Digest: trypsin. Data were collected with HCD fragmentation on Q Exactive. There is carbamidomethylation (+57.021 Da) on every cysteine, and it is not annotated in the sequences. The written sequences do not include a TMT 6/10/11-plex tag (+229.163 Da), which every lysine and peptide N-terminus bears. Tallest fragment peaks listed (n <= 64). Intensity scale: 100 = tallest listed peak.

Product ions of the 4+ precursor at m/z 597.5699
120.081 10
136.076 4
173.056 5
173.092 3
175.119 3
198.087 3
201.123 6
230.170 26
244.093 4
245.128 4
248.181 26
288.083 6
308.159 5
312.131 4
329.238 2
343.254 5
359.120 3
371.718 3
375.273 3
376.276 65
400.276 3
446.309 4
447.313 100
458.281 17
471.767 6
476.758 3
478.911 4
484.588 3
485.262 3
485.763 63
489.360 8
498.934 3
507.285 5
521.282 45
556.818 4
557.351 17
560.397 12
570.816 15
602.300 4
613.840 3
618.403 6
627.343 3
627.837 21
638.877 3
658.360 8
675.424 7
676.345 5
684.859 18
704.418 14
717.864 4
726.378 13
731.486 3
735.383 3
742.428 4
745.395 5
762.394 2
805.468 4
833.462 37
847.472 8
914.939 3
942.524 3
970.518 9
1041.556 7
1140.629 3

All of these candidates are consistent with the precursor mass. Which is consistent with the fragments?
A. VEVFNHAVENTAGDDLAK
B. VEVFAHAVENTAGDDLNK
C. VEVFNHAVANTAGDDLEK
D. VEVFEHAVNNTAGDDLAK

D, namely VEVFEHAVNNTAGDDLAK. Matched b and y ions per candidate: 12 for A, 6 for B, 6 for C and 19 for D.

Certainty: 99%
Peak assignments: y2 = 447.313 | y1 = 376.276 | b6^2+ = 485.763 | b7^2+ = 521.282 | b5 = 833.462 | cleaved tag = 230.170 | b9^2+ = 627.837 | b10^2+ = 684.859 | b3 = 557.351 | b2 = 458.281 | b8^2+ = 570.816 | b4 = 704.418 | b11-H2O^2+ = 726.378 | y3 = 560.397 | immonium F = 120.081 | b6 = 970.518 | y6 = 847.472 | b7 = 1041.556 | y4 = 675.424 | GDD internal = 288.083 | GD internal = 173.056 | b10-NH3^2+ = 676.345 | a5 = 805.468 | AGD internal = 244.093 | b11^2+ = 735.383 | TA internal = 173.092 | b6-H2O^2+ = 476.758 | AGDD internal = 359.120 | b8 = 1140.629 | a6 = 942.524 | b1 = 329.238 | b12-NH3^2+ = 762.394